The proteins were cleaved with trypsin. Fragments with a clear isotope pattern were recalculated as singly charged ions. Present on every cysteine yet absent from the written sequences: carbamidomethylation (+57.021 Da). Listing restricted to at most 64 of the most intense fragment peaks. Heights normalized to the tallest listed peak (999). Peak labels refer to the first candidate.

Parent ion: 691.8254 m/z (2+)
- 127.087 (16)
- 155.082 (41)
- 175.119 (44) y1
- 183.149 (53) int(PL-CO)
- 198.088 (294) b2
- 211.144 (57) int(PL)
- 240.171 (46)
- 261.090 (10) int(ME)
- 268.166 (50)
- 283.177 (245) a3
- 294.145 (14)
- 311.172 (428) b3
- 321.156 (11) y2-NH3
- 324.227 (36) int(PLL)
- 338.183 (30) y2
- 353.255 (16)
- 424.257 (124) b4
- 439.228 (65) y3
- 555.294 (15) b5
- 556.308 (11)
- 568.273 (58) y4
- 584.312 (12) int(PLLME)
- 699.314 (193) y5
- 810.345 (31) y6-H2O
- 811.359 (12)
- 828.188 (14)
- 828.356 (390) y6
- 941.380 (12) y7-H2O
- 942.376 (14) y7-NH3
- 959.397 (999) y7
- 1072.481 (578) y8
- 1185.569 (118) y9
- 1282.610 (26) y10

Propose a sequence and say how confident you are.
[+43.0058]-GPLLMEMETYR
Confidence: fairly high